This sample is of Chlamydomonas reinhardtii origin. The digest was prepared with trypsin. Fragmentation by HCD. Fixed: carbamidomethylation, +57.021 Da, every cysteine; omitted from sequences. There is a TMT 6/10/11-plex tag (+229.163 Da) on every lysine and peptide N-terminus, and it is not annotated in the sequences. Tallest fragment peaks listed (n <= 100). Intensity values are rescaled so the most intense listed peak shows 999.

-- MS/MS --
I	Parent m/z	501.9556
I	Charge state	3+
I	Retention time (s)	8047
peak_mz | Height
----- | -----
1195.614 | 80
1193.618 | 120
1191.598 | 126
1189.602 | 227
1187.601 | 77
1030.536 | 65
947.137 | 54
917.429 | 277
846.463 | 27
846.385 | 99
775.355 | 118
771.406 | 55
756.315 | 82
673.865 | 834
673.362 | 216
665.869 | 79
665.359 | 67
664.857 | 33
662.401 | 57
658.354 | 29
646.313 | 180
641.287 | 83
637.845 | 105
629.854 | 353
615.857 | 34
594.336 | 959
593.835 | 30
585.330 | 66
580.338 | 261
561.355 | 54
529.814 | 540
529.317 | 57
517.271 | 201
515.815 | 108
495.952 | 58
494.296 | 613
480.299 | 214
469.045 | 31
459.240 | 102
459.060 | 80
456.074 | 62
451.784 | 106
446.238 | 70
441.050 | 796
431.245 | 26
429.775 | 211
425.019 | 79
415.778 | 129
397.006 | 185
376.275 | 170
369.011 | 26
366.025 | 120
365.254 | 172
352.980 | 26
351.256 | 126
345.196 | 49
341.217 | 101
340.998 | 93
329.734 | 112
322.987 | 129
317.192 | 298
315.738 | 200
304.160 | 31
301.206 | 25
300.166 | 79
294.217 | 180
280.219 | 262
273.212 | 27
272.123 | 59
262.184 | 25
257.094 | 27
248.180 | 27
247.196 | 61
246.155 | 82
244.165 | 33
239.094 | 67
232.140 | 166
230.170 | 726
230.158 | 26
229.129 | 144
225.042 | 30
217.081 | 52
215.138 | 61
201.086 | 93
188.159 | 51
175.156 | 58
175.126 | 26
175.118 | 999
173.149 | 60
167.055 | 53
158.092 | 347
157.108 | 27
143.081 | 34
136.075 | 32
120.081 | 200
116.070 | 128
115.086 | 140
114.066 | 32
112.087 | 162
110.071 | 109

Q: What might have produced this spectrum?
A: KAAEEAEAAR
Confidence: 99%

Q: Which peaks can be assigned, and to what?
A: imm R-17 = 112.087; int. AA-28 = 115.086; int. AA = 143.081; y1-18 = 157.108; y1-17 = 158.092; y1 = 175.118; int. AE = 201.086; y2-17 = 229.129; intact tag = 230.170; y2 = 246.155; int. AAE = 272.123; b1^2+ = 294.217; y3-17 = 300.166; y3 = 317.192; b2^2+ = 329.734; b3^2+ = 365.254; b4^2+ = 429.775; y4 = 446.238; b5^2+ = 494.296; precursor-18^3+ = 495.952; y5 = 517.271; b6^2+ = 529.814; b7-18^2+ = 585.330; b7^2+ = 594.336; b8^2+ = 629.854; y6 = 646.313; y7 = 775.355; y8 = 846.385; y9 = 917.429